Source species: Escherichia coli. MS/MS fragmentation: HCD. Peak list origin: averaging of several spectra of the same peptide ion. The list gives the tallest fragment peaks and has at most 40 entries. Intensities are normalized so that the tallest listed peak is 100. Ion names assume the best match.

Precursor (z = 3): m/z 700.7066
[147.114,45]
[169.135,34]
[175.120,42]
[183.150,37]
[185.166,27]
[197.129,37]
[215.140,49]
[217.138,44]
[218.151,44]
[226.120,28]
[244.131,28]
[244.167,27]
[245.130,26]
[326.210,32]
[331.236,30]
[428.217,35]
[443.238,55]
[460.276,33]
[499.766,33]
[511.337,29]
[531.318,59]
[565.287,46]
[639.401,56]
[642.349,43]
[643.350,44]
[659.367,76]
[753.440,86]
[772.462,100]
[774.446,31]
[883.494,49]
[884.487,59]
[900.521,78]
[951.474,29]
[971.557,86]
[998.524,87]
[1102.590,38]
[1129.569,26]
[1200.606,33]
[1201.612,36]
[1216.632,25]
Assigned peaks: y1 +K (147.114) | y2 +A (218.151) | y3 +I (331.236) | y4 +E (460.276) | y5 +A (531.318) | y7 +LQ (772.462) | y8 +Q (900.521) | y9 +A (971.557) | y10 +M (1102.590) | y11 +N (1216.632) | b4 (511.337) | b5 +Q (639.401) | b6 +N (753.440) | b7 +M (884.487) | b8 +N (998.524) | b8(2+) (499.766) | b9 +M (1129.569) | b9(2+) (565.287) | b10 +A (1200.606) | y6-17 (642.349) | y8-17 (883.494) | b10 13C (1201.612)
Proposed peptides:
1) IRQLQNMNMAQLQAEIAK, confident, 99%
PTMs: none; Calculated monoisotopic mass: 2099.0980 Da; Matched intensity: 62%; Protein: 3-demethoxyubiquinol 3-hydroxylase (ubiF, P75728); Protein positions: 234-251; Organism: Escherichia coli; Order taken from the database: I1-L4, L12-Q13